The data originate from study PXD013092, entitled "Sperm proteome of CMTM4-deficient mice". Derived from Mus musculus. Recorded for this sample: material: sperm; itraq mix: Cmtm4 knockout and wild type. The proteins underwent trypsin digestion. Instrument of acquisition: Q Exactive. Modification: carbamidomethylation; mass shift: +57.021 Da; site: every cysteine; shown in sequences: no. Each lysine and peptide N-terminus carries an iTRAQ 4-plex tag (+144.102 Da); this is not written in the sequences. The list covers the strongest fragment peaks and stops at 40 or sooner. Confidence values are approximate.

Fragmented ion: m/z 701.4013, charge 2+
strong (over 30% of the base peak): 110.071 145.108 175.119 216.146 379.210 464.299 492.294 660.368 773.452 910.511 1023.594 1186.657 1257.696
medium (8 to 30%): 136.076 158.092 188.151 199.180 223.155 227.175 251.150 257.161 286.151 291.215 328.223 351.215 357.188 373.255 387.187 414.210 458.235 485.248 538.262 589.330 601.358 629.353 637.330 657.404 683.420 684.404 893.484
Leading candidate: AYLHIASEVVR, 99%
PTMs: only the fixed ones
Formula: C61[13C]3H104N17[15N]O17
Monoisotopic mass: 1400.7898 Da
Error: -1.2 ppm
Neutral mass: 1400.788 Da
Order not fixed by the main ion series: S7-E8
Fragment matches:
110.071  H immonium
136.076  Y immonium
145.108  intact tag
158.092  y_1-NH3
175.119  y_1
188.151  a_1
216.146  b_1
223.155  int(LH-CO)
251.150  int(LH)
257.161  y_2-NH3
351.215  a_2
373.255  y_3
379.210  b_2
387.187  int(ASEV)
464.299  a_3
492.294  b_3
589.330  y_5
601.358  a_4
629.353  b_4
660.368  y_6
773.452  y_7
893.484  y_8-NH3
910.511  y_8
1023.594  y_9
1186.657  y_10